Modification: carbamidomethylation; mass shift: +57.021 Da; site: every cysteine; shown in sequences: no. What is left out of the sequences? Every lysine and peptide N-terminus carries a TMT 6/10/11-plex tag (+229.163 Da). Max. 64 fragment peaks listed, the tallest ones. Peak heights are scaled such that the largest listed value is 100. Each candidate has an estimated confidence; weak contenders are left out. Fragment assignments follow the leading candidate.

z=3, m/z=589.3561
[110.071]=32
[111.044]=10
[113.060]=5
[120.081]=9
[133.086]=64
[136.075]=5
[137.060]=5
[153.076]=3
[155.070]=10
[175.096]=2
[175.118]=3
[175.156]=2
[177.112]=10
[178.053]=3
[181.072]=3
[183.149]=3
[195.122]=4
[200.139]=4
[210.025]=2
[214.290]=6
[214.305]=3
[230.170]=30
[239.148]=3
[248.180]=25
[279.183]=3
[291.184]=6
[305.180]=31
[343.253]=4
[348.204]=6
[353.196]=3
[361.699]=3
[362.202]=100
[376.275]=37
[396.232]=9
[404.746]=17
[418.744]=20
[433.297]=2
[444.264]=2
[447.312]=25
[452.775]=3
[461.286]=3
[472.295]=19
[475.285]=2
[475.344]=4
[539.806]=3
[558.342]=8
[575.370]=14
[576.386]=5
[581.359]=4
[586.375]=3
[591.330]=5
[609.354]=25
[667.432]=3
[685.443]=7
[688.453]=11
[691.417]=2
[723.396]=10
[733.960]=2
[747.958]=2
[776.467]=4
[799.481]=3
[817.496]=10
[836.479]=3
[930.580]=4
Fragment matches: 376.275: y1+, 447.312: y2+, 575.370: y3+, 688.453: y4+, 817.496: y5+, 930.580: y6+, 343.253: b1+, 472.295: b2+, 609.354: b3+, 305.180: b3++, 723.396: b4+, 362.202: b4++, 836.479: b5+, 418.744: b5++, 475.285: b6++, 539.806: b7++, 558.342: y3-NH3+, 799.481: y5-H2O+, 353.196: b4-H2O++, 581.359: a3+, 110.071: imm H, 230.170: whole tag
Best hit: LEHNIIELQAK
Conf.: very strong
Modifications: only the fixed ones; Calculated mass: 1765.0504 Da; Error: -2.2 ppm; Explained intensity: 59%; Bond coverage: 10 of 10

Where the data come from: Digestion was done with trypsin.